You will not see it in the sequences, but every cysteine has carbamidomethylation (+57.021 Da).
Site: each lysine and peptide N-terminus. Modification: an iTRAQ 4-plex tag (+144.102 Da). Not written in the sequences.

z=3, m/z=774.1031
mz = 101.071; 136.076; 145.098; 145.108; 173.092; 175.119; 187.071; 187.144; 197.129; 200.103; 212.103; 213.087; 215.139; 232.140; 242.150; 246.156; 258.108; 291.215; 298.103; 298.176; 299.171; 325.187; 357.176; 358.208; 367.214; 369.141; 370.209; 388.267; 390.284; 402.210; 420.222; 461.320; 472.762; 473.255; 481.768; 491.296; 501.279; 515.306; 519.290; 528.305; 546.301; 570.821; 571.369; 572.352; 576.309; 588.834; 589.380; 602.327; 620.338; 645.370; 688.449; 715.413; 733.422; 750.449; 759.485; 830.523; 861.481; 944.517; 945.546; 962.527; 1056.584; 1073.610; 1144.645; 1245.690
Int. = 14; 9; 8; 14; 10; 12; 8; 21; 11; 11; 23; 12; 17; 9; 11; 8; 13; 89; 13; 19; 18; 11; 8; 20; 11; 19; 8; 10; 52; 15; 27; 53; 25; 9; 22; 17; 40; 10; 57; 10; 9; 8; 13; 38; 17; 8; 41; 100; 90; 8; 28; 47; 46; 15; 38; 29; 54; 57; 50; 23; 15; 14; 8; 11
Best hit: TSSVTLQTITAQN[Deamidated]AAVQAVK
Estimated probability: 99%
Formula: C94[13C]6H174N26[15N]2O34; Calculated monoisotopic mass: 2319.2889 Da; Error: -0.6 ppm; Intensity explained: 80%; Backbone bonds with an ion: 18 of 19; From protein: MICOS complex subunit Mic60 (Immt, Q8CAQ8); Protein's organism: Mus musculus; Observed mass: 2319.287 Da; Order not fixed by the main ion series: none
Peaks accounted for:
y1 291.215
y2 390.284
y3 461.320
y4 589.380
y5 688.449
y6 759.485
y7 830.523
y8 945.546
y9 1073.610
y10 1144.645
y11 1245.690
b1 246.156
b3 420.222
b4 519.290
b5 620.338
b6 733.422
b7 861.481
b8 962.527
y4-H2O 571.369
y4-NH3 572.352
y9-NH3 1056.584
b3-H2O 402.210
b4-H2O 501.279
b5-H2O 602.327
b6-H2O 715.413
b8-H2O 944.517
a4 491.296
TA-CO internal 145.098
TA internal 173.092
N[Deamidated]A internal 187.071
TL-CO internal 187.144
TL-H2O internal 197.129
AQ internal 200.103
TL internal 215.139
LQ internal 242.150
N[Deamidated]AA internal 258.108
AVQ internal 299.171
N[Deamidated]AAV internal 357.176
AAVQ internal 370.209
immonium Q 101.071
tag ion 145.108

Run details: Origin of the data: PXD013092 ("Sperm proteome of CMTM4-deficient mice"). Species of origin: Mus musculus. The sample: material: sperm; itraq mix: Cmtm4 knockout and wild type. The peptides result from digestion with trypsin. The experiment used Q Exactive as its mass spectrometer.